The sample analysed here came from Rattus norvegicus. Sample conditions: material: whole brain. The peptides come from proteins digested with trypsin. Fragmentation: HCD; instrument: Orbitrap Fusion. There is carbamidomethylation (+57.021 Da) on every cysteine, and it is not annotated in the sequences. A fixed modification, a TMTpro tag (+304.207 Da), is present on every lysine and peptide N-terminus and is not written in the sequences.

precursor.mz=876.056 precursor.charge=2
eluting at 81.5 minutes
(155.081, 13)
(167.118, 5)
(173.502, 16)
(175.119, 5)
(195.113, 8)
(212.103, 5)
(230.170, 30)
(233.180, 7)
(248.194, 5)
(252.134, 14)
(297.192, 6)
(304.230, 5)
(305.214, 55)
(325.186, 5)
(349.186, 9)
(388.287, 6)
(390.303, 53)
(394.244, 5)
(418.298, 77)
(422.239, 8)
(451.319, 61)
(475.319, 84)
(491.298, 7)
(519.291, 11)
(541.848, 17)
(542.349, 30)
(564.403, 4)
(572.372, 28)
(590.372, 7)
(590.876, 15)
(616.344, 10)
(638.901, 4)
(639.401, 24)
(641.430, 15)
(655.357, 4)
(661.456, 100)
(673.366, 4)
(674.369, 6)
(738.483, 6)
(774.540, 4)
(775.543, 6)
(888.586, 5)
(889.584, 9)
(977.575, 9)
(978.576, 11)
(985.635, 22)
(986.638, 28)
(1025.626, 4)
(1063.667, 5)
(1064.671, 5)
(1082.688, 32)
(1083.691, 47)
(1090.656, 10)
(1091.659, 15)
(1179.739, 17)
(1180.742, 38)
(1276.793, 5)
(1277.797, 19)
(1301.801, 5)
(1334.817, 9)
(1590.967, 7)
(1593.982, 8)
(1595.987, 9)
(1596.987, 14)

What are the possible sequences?
1. LGPPPPGGLPIK (prob. 99%)

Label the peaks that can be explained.
155.08	internal-GP
167.12	internal-PP-CO
195.11	internal-PP
212.10	internal-PGG
252.13	internal-GPP
305.21	cleaved tag
325.19	internal-PGGL
349.19	internal-GPPP
390.30	a1
418.30	b1
422.24	internal-PPGGL
451.32	y1
475.32	b2
519.29	internal-PPPGGL
541.85	y8++
564.40	y2
572.37	b3
590.37	y9++
638.90	y10++
661.46	y3
774.54	y4
888.59	y6
977.58	b8
985.64	y7
1082.69	y8
1090.66	b9
1179.74	y9
1276.79	y10